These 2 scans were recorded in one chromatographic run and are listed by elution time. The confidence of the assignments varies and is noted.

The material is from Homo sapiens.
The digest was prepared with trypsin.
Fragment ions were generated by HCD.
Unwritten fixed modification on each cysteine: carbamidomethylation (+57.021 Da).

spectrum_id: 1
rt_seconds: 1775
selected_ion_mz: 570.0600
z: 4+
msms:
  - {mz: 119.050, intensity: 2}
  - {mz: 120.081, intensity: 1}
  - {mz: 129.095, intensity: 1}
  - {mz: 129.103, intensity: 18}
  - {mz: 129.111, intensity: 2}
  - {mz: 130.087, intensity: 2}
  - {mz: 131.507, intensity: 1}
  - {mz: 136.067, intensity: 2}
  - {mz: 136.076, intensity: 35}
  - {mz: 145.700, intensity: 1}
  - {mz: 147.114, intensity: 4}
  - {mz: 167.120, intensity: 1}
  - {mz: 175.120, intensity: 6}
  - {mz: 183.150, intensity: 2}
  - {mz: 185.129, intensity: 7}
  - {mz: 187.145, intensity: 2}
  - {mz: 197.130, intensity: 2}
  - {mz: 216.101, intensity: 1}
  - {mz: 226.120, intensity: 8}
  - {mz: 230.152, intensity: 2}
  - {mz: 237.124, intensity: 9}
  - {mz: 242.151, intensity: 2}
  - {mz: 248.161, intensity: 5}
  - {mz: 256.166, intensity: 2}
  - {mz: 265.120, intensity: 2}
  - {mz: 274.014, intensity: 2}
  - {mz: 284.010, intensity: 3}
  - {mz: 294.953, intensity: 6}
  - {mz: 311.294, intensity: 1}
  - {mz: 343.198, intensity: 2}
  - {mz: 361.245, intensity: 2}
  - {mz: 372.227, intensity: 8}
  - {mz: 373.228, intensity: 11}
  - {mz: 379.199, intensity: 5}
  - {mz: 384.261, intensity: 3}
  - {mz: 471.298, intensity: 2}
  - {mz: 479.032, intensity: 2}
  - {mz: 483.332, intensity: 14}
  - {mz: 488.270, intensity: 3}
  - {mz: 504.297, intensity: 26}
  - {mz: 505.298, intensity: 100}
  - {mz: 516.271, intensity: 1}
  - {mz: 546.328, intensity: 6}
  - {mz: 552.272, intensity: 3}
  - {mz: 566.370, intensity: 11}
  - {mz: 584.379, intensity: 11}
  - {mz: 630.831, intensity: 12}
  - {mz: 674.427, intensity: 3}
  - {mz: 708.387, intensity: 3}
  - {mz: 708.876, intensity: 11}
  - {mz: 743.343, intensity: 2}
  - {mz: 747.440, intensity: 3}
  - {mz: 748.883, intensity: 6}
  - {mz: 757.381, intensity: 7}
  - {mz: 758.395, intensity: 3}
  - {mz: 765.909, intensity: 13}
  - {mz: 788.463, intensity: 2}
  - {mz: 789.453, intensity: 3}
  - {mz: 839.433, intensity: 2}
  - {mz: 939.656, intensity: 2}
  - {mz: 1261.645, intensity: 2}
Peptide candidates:
#1 KLAAVTYNGVDN(deam)NKNKGQLTK (very low, 30%)
#2 KLAAVTYNGVDNN(deam)KNKGQLTK (very low, 30%)
#3 KLAAVTYNGVDNNKN(deam)KGQLTK (very low, 25%)
#4 KLAAVTYN(deam)GVDNNKNKGQLTK (very low, 10%)
The fragments leave the site open.
Fragment ions (top candidate): 136.076: immonium Y, 129.103: y1-H2O, 483.332: b5, 765.909: y14²⁺, 630.831: y11²⁺, 584.379: b6, 566.370: b6-H2O, 708.876: y13²⁺, 757.381: y14-NH3²⁺, 546.328: y5, 248.161: y2, 147.114: y1, 674.427: y6, 384.261: b4, 747.440: b7, 130.087: y1-NH3, 230.152: y2-H2O, 788.463: y7, 256.166: int. LAA, 242.151: int. AAV, 471.298: y4-H2O, 361.245: y3, 343.198: int. QLT

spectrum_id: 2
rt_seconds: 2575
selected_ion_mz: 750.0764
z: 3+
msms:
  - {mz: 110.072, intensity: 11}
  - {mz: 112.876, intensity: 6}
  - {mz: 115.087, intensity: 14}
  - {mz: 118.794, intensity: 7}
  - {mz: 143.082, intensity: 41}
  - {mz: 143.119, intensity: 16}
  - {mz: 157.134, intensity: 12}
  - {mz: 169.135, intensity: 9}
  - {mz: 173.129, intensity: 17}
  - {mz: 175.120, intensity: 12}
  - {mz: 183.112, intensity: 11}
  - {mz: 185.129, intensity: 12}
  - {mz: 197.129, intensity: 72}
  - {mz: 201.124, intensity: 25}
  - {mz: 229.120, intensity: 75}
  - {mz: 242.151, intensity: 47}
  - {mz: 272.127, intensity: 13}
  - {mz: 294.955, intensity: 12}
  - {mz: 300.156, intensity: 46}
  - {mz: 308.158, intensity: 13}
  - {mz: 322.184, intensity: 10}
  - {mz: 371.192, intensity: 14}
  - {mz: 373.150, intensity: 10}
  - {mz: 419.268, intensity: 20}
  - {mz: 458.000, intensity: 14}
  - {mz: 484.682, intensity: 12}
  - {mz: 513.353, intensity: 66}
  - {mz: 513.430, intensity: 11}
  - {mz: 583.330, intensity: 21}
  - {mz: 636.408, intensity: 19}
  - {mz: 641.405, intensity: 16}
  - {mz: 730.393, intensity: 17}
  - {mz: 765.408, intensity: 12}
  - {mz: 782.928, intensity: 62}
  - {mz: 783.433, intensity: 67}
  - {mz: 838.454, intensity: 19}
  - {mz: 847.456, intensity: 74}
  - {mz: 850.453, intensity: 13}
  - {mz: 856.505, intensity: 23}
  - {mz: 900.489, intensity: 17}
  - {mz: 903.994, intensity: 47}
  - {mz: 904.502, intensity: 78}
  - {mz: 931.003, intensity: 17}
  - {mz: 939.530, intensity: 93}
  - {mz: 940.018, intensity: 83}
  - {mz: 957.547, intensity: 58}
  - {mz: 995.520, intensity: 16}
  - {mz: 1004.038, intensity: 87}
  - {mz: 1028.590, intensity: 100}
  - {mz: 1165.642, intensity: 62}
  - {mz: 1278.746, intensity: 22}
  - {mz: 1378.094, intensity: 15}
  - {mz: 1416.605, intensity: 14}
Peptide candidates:
#1 AAVEALQ(deam)SQALHATSQQPLRK (medium, 65%)
#2 AAVEALQSQ(deam)ALHATSQQPLRK (very low, 30%)
The fragments leave the site open.
Fragment ions (top candidate): 1028.590: y9, 939.530: y17²⁺, 1004.038: y18²⁺, 904.502: y16²⁺ 13C, 229.120: int. VE, 847.456: y15²⁺, 783.433: y14²⁺ 13C, 513.353: y4, 1165.642: y10, 782.928: y14²⁺, 957.547: y8, 242.151: b3, 903.994: y16²⁺, 300.156: int. AVE, 143.082: b2, 201.124: int. VE-CO, 856.505: y7, 1278.746: y11, 583.330: y10²⁺, 838.454: y15-H2O²⁺, 931.003: y17-NH3²⁺, 995.520: y18-NH3²⁺, 641.405: y5, 115.087: a2, 371.192: b4, 157.134: int. AL-CO, 185.129: int. AL, 110.072: immonium H